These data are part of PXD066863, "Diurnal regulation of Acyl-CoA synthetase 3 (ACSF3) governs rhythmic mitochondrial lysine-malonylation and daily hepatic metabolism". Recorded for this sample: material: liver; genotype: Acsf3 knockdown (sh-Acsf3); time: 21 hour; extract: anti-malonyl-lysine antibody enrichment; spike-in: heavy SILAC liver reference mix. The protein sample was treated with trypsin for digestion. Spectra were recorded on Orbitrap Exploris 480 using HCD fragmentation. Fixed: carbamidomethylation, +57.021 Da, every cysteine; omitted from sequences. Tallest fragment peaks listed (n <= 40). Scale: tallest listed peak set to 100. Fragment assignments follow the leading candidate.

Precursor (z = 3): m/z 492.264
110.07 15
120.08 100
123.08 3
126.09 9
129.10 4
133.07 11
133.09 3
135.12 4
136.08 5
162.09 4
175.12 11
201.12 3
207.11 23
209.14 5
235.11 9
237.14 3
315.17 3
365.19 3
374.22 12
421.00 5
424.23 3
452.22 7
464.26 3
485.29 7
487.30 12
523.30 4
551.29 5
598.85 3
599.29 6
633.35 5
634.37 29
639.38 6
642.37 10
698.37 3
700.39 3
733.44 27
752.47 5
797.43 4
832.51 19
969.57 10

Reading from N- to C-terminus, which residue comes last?
Arginine, R.

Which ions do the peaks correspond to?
{"120.08": "immonium F", "634.37": "y5", "733.44": "y6", "207.11": "a2", "832.51": "y7", "110.07": "immonium H", "487.30": "y4", "374.22": "y3", "175.12": "y1", "969.57": "y8", "235.11": "b2", "485.29": "y8 2+", "551.29": "b9 2+", "209.14": "int. HV-CO", "237.14": "int. HV"}

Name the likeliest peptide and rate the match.
FSGK(mal)HVVFIAQR
Confidence: 0.99

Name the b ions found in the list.
b2 and b9.